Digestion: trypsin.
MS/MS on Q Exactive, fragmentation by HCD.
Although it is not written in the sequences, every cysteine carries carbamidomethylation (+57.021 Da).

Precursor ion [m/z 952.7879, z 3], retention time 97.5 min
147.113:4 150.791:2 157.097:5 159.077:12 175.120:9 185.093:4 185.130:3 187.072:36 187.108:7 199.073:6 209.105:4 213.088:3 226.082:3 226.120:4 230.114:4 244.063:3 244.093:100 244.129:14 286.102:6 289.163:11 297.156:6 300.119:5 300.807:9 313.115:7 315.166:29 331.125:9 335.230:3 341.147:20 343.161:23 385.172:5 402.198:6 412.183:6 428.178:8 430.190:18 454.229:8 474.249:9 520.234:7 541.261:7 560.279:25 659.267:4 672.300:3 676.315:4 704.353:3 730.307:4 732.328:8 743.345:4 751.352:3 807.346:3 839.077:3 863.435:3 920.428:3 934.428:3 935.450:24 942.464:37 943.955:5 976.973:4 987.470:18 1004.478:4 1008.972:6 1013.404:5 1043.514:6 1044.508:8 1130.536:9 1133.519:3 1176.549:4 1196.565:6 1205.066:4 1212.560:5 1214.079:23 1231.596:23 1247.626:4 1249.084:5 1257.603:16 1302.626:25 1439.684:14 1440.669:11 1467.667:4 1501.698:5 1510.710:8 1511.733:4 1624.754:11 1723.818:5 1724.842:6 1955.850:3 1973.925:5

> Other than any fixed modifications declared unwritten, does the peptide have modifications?
No.

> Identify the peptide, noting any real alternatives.
DAGVSPDQISYVNAHATSTPLGDAAENR [99%]

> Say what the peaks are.
157.097 → int(GV)
159.077 → a2
175.120 → y1
185.093 → int(SP)
187.072 → b2
187.108 → int(VS)
209.105 → int(AH)
213.088 → int(PD)
226.082 → b3-H2O
226.120 → int(GVS-H2O)
244.093 → b3
244.129 → int(GVS)
289.163 → y2
300.119 → int(SPD)
315.166 → a4
341.147 → int(PDQ)
343.161 → b4
402.198 → a5
412.183 → b5-H2O
428.178 → int(SPDQ)
430.190 → b5
454.229 → int(PDQI)
541.261 → int(PDQIS)
560.279 → y5
732.328 → y7
935.450 → y18-NH3(2+)
942.464 → y9
943.955 → y18(2+)
987.470 → y19(2+)
1043.514 → y10
1130.536 → y11
1133.519 → b11
1205.066 → y23-H2O(2+)
1214.079 → y23(2+)
1231.596 → y12
1249.084 → y24-NH3(2+)
1257.603 → y24(2+)
1302.626 → y13
1439.684 → y14
1510.710 → y15
1624.754 → y16
1723.818 → y17
1973.925 → y19
Likely interfering peptide: AM[+15.9949]ADPEVQQIMSDPAMR (2+), giving y4 474.249, b7 730.307, y7 807.346, y8 920.428, y10 1176.549